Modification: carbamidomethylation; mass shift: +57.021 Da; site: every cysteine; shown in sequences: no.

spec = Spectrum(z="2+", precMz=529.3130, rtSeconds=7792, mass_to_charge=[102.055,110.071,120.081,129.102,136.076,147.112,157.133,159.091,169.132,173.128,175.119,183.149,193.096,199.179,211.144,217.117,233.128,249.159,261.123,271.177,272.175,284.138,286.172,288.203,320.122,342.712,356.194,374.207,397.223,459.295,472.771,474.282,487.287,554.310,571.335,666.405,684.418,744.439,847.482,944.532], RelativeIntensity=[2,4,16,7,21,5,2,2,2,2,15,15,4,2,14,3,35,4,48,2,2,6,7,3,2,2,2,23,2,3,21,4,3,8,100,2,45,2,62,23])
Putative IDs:
#1 LPYLPWIR, probability 99%
Intensity explained: 89%; Order not fixed by the main ion series: none
Ion assignments:
136.076,imm Y
159.091,imm W
175.119,y1+
183.149,a2+
211.144,b2+
233.128,int PY-CO
261.123,int PY
271.177,y2-NH3+
284.138,int PW
286.172,y4++
288.203,y2+
342.712,y5++
356.194,b3-H2O+
374.207,b3+
397.223,int LPW
459.295,a4+
472.771,y7++
474.282,y3+
487.287,b4+
554.310,y4-NH3+
571.335,y4+
684.418,y5+
847.482,y6+
944.532,y7+

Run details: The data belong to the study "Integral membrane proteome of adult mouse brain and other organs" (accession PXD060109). organism=Mus musculus. The sample: genotype: wild type; material: kidney; extract: integral membrane fraction (carbonate-extracted); time: adult. Peptides were produced with trypsin as the protease.